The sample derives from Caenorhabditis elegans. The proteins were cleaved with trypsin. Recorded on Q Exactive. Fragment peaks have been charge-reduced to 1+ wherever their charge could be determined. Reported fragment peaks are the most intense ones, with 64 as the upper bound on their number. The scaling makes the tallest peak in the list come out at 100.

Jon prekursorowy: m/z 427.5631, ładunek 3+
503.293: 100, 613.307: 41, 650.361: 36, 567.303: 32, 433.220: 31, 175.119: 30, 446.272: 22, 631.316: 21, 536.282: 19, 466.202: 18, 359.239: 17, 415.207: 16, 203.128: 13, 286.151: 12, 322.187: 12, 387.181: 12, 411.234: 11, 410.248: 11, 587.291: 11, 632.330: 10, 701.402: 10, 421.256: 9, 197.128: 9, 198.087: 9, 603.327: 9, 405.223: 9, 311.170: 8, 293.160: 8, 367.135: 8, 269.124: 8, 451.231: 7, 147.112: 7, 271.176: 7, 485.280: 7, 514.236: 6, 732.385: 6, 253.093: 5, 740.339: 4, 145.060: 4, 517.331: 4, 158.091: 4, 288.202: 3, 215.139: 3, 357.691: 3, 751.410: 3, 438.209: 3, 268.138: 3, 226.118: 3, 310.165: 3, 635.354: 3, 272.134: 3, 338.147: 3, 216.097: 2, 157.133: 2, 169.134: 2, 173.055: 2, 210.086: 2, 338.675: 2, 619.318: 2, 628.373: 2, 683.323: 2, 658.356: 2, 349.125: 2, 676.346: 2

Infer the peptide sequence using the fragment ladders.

Precursor neutral mass is 1279.667 Da (m/z 427.5631, charge state 3+).

y series from the C-terminal end, starting value H2O + H+ (19.018):
y1 175.119: +156.101 = R
y2 288.202: +113.083 = L/I
y3 359.239: +71.037 = A
y4 446.272: +87.033 = S
y5 503.293: +57.021 = G
y6 650.361: +147.068 = F
y7 751.410: +101.049 = T
Gap from the last y ion to MH+: 529.26 = an open gap

b ions, from the N-terminus, starting at a proton (1.007):
b2 286.151: +285.144 = a gap (could be E + R, or V + W, in either order)
b3 433.220: +147.069 = F
b5 631.316: +198.096 = a gap (could be P + T, in either order)

Across the two ladders, b 433.220 to the complement of y 751.410: 97.05 = P

Together the steps give [gap 285.144]FPTFGSALR, with each open stretch written as its mass. Read L as L or I.

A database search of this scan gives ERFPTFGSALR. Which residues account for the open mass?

285.144 = ER (calculated 285.144)
The peptide's calculated mass is 1279.667 Da.

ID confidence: 99%
Fragment assignments: y1 at 175.119; y2 at 288.202; y3 at 359.239; y4 at 446.272; y5 at 503.293; y6 at 650.361; y7 at 751.410; b2 at 286.151; b3 at 433.220; b5 at 631.316; y1-NH3 at 158.091; y2-NH3 at 271.176; y5-H2O at 485.280; b2-H2O at 268.138; b2-NH3 at 269.124; b3-H2O at 415.207; b5-H2O at 613.307; a3 at 405.223; a5 at 603.327; internal-GS at 145.060; internal-GSA-H2O at 198.087; internal-GSA at 216.097